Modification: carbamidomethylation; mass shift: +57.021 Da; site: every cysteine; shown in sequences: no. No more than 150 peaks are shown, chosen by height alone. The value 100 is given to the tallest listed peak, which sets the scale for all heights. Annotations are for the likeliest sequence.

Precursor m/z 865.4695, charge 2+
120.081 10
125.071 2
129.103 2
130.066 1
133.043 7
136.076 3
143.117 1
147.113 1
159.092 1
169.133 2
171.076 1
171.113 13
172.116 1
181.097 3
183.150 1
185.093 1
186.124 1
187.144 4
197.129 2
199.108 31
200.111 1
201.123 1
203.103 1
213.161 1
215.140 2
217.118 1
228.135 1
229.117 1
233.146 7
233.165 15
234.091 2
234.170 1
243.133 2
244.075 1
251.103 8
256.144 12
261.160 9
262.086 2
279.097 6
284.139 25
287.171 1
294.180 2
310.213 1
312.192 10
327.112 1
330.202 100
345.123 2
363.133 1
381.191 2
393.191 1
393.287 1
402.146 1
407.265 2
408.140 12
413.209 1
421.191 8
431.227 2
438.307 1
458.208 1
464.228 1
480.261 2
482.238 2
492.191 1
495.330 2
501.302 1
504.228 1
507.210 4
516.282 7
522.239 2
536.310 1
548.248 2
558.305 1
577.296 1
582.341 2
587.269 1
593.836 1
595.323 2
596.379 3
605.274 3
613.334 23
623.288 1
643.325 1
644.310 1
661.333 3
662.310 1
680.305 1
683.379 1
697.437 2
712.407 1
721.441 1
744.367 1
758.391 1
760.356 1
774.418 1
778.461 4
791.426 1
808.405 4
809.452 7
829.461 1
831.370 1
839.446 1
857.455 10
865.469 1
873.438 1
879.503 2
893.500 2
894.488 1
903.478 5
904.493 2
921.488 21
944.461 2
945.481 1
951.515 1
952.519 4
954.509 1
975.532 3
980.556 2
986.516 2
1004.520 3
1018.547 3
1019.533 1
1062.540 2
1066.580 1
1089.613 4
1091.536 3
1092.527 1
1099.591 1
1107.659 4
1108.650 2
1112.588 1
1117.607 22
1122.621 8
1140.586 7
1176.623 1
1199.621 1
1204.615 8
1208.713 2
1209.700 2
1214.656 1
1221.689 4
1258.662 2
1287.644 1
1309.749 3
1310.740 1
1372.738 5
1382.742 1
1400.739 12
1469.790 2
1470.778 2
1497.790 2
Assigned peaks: 233.146 -> y2 +TL, 330.202 -> y3 +P, 516.282 -> y4 +W, 613.334 -> y5 +P, 712.407 -> y6 +V, 809.452 -> y7 +P, 1107.659 -> y10 +GKL, 1208.713 -> y11 +T, 1309.749 -> y12 +T, 1469.790 -> y13 +C, 261.160 -> b2 +FI, 421.191 -> b3 +C, 522.239 -> b4 +T, 623.288 -> b5 +T, 680.305 -> b6 +G, 808.405 -> b7 +K, 921.488 -> b8 +L, 1018.547 -> b9 +P, 1117.607 -> b10 +V, 1214.656 -> b11 +P, 1400.739 -> b12 +W, 1497.790 -> b13 +P, 215.140 -> y2-H2O, 312.192 -> y3-H2O, 595.323 -> y5-H2O, 504.228 -> b4-H2O, 605.274 -> b5-H2O, 903.478 -> b8-H2O, 1099.591 -> b10-H2O, 1382.742 -> b12-H2O, 233.165 -> a2, 393.191 -> a3, 1089.613 -> a10, 1372.738 -> a12, 865.469 -> precursor++, 169.133 -> int(PV-CO), 171.113 -> int(PT-CO), 181.097 -> int(PT-H2O), 185.093 -> int(TT-H2O), 186.124 -> int(GK), 197.129 -> int(PV), 199.108 -> int(PT), 203.103 -> int(TT), 234.091 -> int(CT-CO), 244.075 -> int(CT-H2O), 256.144 -> int(PW-CO), 262.086 -> int(CT), 284.139 -> int(PW), 287.171 -> int(TGK), 294.180 -> int(PVP), 310.213 -> int(LPV), 345.123 -> int(CTT-H2O), 363.133 -> int(CTT), 381.191 -> int(PWP), 407.265 -> int(LPVP), 438.307 -> int(KLPV), 480.261 -> int(PVPW), 482.238 -> int(PWPT), 120.081 -> F immonium, 133.043 -> C(cam) immonium, 159.092 -> W immonium, 172.116 -> int(PT-CO) isotope, 200.111 -> int(PT) isotope, 234.170 -> a2 isotope
First choice: FICTTGKLPVPWPTL
Match probability: 0.99
Molecular formula: C83H128N18O20S
Theoretical neutral mass: 1728.9273 Da
Precursor error: -1.6 ppm
Matched intensity: 71%
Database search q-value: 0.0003
Source protein: Green fluorescent protein (GFP, P42212)
Position in protein: 46-60
Neutral mass: 1728.924 Da
Peptide ends: one end was not made by the enzyme
Residues the ladder does not order: F1-I2, T14-L15

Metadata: Sample organism: Verticillium dahliae JR2. Sample details: strain: JR2; material: mycelium; medium: simulated xylem medium; time: 2 days; extract: GFP pull-down eluate. Digestion of the proteins employed trypsin. Note that the instrument was Q Exactive HF. Peaks come from MaxQuant's processed lists, in which most multiply charged fragments are given as 1+.